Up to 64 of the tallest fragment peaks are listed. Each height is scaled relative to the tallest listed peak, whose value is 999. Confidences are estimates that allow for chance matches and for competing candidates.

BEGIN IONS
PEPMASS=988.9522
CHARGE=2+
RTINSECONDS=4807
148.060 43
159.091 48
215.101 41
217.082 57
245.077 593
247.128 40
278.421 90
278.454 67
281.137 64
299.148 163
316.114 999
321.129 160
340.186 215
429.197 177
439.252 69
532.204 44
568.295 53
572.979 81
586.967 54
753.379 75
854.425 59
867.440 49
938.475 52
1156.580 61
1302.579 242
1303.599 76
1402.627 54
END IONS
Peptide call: DEAIPELVEGQTFDADVE
Confidence: fairly high, 90%
PTMs: none
Theoretical neutral mass: 1975.8898 Da
Error: +0.0 ppm
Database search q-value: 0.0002
Species: Saccharomyces cerevisiae
Residues the ladder does not order: D1-E2, P5-V8, E9-D16
Peak assignments:
mz,ion
148.06,y1
215.10,int(DV)
217.08,a2
245.08,b2
247.13,y2
316.11,b3
340.19,int(IPE)
429.20,b4
439.25,int(PELV)
568.30,int(PELVE)
867.44,b8

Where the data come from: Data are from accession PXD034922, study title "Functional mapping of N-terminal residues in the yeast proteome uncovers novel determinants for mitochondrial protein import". Species: Saccharomyces cerevisiae. Recorded for this sample: strain: BY4741; material: cells; genotype: MAK3-protein A tagged; treatment: bait Mak3p (NatC); extract: IgG affinity purification of translating ribosomes (sel-TRAP). Enzyme used for proteolysis: trypsin. Data were collected with HCD fragmentation on Q Exactive.